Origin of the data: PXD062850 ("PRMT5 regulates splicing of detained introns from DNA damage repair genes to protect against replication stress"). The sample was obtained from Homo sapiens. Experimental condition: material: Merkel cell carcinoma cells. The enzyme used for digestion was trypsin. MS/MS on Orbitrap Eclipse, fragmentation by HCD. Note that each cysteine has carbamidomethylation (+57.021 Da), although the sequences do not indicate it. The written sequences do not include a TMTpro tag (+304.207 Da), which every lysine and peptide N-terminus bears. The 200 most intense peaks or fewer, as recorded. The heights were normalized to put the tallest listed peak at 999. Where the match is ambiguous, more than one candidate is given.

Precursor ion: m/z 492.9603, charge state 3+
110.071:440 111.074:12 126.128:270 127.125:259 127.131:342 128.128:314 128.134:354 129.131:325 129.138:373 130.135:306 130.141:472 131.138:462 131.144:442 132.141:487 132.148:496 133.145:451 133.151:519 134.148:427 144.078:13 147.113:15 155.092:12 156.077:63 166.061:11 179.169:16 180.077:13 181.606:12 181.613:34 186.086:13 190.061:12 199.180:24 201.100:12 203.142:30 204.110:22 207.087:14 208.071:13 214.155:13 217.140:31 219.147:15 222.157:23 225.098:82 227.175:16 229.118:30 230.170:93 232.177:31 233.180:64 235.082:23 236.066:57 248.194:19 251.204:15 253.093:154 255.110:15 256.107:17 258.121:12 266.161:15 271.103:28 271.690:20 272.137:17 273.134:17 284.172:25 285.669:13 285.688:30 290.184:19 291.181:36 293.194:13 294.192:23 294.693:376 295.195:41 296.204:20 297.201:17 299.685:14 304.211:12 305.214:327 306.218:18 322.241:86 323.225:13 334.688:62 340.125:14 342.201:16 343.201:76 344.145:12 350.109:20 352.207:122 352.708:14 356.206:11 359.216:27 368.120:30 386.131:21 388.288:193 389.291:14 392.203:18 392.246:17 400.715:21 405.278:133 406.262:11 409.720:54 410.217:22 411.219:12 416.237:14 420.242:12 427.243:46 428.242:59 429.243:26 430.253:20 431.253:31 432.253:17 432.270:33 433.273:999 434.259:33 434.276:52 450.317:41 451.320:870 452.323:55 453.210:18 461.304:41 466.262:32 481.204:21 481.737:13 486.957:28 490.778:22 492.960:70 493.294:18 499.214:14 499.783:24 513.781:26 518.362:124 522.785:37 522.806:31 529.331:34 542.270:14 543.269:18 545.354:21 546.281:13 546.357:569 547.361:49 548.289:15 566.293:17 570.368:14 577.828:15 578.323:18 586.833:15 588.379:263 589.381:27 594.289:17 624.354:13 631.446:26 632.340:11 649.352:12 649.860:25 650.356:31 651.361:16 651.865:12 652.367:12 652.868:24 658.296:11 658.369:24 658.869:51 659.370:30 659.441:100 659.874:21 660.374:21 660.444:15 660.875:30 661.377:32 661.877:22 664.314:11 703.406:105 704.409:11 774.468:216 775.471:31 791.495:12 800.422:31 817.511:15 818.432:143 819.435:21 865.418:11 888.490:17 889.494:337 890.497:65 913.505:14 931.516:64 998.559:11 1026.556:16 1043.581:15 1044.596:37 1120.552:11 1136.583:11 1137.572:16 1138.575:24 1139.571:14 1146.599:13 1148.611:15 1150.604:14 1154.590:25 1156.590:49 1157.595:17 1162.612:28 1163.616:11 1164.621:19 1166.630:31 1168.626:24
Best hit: QLLDDHK (confidence 99%)
Calculated mass: 1475.8593 Da
Matched intensity: 81%
Source protein: Branched-chain alpha-ketoacid dehydrogenase kinase (BCKDK, O14874)
Location: 157-163
Residues the ladder does not order: none
Fragment ions: 110.071 = Imm-H | 111.074 = Imm-H iso1 | 126.128 = tag reporter | 127.125 = tag reporter | 127.131 = tag reporter | 128.128 = tag reporter | 128.134 = tag reporter | 129.131 = tag reporter | 129.138 = tag reporter | 130.135 = tag reporter | 130.141 = tag reporter | 131.138 = tag reporter | 131.144 = tag reporter | 132.141 = tag reporter | 132.148 = tag reporter | 133.145 = tag reporter | 133.151 = tag reporter | 134.148 = tag reporter | 199.180 = internal-LL-CO | 225.098 = internal-DH-CO | 227.175 = internal-LL | 229.118 = internal-LD | 253.093 = internal-DH | 294.693 = y2++ | 295.195 = y2++ iso1 | 305.214 = intact tag | 306.218 = intact tag iso1 | 342.201 = internal-LLD | 343.201 = y3-H2O++ | 344.145 = internal-LDD | 352.207 = y3++ | 352.708 = y3++ iso1 | 368.120 = internal-DDH | 400.715 = y4-H2O++ | 405.278 = a1+ | 409.720 = y4++ | 410.217 = y4++ iso1 | 433.273 = b1+ | 434.276 = b1+ iso1 | 451.320 = y1+ | 452.323 = y1+ iso1 | 466.262 = y5++ | 481.204 = internal-LDDH | 486.957 = precursor-H2O+++ | 492.960 = precursor+++ | 493.294 = precursor+++ iso1 | 513.781 = b6++ | 518.362 = a2+ | 522.806 = y6++ | 529.331 = b2-NH3+ | 546.357 = b2+ | 547.361 = b2+ iso1 | 570.368 = y2-H2O+ | 588.379 = y2+ | 589.381 = y2+ iso1 | 631.446 = a3+ | 659.441 = b3+ | 660.444 = b3+ iso1 | 703.406 = y3+ | 704.409 = y3+ iso1 | 774.468 = b4+ | 775.471 = b4+ iso1 | 800.422 = y4-H2O+ | 818.432 = y4+ | 819.435 = y4+ iso1 | 889.494 = b5+ | 890.497 = b5+ iso1 | 913.505 = y5-H2O+ | 931.516 = y5+ | 998.559 = a6+ | 1026.556 = b6+ | 1044.596 = y6+